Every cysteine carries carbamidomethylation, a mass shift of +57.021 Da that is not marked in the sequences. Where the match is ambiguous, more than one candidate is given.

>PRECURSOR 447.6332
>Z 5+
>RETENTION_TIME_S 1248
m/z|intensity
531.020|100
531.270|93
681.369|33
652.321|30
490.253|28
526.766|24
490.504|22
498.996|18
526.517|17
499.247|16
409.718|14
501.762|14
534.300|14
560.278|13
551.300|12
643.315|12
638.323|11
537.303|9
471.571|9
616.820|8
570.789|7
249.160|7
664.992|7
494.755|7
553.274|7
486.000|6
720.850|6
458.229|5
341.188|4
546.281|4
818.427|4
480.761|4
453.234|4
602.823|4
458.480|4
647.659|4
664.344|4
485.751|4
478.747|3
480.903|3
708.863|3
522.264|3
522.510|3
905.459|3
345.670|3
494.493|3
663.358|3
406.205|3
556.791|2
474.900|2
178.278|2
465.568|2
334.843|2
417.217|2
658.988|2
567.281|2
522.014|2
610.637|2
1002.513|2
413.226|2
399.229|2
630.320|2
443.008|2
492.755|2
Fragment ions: 534.300 y5 | 681.369 y6 | 341.188 y6^2 | 818.427 y7 | 409.718 y7^2 | 905.459 y8 | 453.234 y8^2 | 567.281 y10^2 | 501.762 b9^2 | 334.843 b9^3 | 551.300 b10^2 | 616.820 b11^2 | 708.863 b13^2 | 663.358 y6-H2O | 664.344 y6-NH3 | 492.755 b9-H2O^2 | 249.160 a2
Candidates, best first:
1) IYGGRQRNGVMPSHFSRGSK (prob. 90%)
Modified residues: none
Elemental formula: C95H152N34O27S
Calculated mass: 2233.1287 Da
Error: +0.4 ppm
Intensity explained: 20%
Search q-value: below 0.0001
From protein: Small ribosomal subunit protein eS19 (RPS19, P39019)
Position in protein: 78-97
Species: Homo sapiens
Measured neutral mass: 2233.130 Da
Order taken from the database: I1-G9, S16-K20

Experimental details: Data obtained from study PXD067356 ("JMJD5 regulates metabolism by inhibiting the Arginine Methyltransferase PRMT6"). Organisms in this study: Homo sapiens and Mus musculus. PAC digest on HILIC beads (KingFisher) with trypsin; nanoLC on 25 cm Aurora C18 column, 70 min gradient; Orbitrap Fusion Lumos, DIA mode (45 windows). Conditions of this sample: genotype: JMJD5 wild type. The digest was prepared with trypsin. Note that the data were acquired on Orbitrap Fusion Lumos with HCD fragmentation.